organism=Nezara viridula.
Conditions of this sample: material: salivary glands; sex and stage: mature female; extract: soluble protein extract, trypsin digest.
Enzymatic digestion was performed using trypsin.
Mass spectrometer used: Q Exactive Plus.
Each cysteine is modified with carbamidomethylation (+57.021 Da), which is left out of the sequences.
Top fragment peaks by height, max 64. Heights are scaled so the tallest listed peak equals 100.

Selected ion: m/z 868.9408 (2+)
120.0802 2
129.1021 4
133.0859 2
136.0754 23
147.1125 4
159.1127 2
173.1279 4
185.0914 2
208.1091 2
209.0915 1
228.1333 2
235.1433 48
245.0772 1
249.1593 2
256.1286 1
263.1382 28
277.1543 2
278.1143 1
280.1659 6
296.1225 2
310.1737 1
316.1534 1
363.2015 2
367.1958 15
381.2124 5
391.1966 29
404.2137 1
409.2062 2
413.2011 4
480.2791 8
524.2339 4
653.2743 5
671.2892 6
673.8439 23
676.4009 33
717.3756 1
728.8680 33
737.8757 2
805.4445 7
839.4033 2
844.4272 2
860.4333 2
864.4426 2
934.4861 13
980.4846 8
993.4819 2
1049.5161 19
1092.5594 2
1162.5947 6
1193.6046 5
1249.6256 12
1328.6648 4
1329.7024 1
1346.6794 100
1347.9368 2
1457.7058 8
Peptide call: YVQPSLDEEPVIGYK (confidence 99%)
PTMs: none
Formula: C80H121N17O26
Explained intensity: 86%
Cleavages seen: 12 of 14
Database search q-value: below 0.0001
From protein: Contactin (NEZAVI_LOCUS3343, A0A9P0ECQ7)
Measured neutral mass: 1735.867 Da
Stretches of unproven order: Y1-V2, P10-V11
Labelled peaks: 129.10 = y1-H2O | 136.08 = imm Y | 147.11 = y1 | 185.09 = internal-PS | 228.13 = internal-VQ | 235.14 = a2 | 245.08 = internal-DE | 263.14 = b2 | 310.17 = y2 | 363.20 = a3 | 367.20 = y3 | 391.20 = b3 | 413.20 = internal-PSLD | 480.28 = y4 | 671.29 = internal-PSLDEE | 673.84 = y12^2+ | 676.40 = y6 | 728.87 = y13-H2O^2+ | 737.88 = y13^2+ | 805.44 = y7 | 860.43 = parent-NH3^2+ | 934.49 = y8 | 1049.52 = y9 | 1162.59 = y10 | 1249.63 = y11 | 1328.66 = y12-H2O | 1346.68 = y12 | 1457.71 = y13-NH3